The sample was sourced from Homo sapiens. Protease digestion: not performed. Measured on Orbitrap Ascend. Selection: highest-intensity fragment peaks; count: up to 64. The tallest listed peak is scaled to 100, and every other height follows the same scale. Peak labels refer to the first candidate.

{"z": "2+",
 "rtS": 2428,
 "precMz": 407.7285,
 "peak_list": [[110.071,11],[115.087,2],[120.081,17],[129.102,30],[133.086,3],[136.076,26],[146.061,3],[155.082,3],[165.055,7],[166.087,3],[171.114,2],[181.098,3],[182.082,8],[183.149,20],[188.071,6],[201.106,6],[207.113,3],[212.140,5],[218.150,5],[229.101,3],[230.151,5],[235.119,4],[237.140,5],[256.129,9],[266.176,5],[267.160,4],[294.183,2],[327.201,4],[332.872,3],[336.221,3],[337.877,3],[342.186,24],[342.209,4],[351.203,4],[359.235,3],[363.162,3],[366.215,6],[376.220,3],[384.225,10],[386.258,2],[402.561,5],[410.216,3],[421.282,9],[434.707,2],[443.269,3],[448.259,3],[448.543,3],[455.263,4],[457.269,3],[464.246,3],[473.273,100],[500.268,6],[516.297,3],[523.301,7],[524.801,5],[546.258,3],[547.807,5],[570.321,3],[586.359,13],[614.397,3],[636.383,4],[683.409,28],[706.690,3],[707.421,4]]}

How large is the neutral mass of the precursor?
813.442 Da, where the mass equals 2 times (m/z − 1.00728).

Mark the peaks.
201.106 = a2 | 218.150 = y2 | 229.101 = b2 | 237.140 = y5++ | 256.129 = internal-PGT | 342.186 = b3 | 342.209 = y7++ | 376.220 = y4 | 384.225 = internal-PGTK | 455.263 = y5-H2O | 473.273 = y5 | 586.359 = y6 | 683.409 = y7

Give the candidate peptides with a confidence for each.
* MPLPGTKA (0.98)

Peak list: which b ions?
b2 and b3.